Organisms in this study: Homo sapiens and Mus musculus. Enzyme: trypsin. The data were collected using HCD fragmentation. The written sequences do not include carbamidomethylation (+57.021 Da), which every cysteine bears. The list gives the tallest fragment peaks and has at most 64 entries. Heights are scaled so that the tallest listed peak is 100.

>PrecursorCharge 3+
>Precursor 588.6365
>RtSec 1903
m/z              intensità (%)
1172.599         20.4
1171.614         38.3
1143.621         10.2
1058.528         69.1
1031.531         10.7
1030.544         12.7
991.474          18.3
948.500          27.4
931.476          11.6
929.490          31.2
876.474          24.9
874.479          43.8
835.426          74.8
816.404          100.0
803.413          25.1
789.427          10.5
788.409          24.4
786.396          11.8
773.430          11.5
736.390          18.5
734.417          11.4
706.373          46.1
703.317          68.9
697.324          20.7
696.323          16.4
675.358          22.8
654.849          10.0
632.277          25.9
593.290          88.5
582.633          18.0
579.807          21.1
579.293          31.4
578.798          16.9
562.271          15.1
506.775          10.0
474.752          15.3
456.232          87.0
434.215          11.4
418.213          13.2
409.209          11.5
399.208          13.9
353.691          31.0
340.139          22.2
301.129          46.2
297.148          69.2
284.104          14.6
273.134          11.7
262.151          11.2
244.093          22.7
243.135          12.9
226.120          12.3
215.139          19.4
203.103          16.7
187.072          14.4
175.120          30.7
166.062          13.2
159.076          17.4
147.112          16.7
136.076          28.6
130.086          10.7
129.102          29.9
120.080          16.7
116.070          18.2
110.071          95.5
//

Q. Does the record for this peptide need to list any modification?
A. No.

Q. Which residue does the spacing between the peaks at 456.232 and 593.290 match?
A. Measured gap 137.058 versus residue mass 137.059: a match to histidine (H).

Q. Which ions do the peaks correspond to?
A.
- 110.071: imm. H
- 175.120: y1
- 215.139: internal-LE-CO
- 243.135: internal-LE
- 262.151: y2
- 297.148: y5++
- 353.691: y6++
- 399.208: y3
- 409.209: y7-H2O++
- 418.213: y7++
- 456.232: y4
- 474.752: y8++
- 582.633: prec-H2O+++
- 593.290: y5
- 632.277: b5
- 654.849: b11++
- 703.317: b6
- 706.373: y6
- 786.396: b14-H2O++
- 788.409: a7
- 816.404: b7
- 835.426: y7
- 929.490: b8
- 931.476: y8-NH3
- 948.500: y8
- 1058.528: b9
- 1143.621: a10
- 1171.614: b10

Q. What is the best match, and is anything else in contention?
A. RNMTEALLELHGHSR
Estimated probability: 0.99

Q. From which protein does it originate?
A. Coronin-2B (CORO2B, Q9UQ03, Homo sapiens), residues 124 to 138; number of other genes with the same peptide: 1.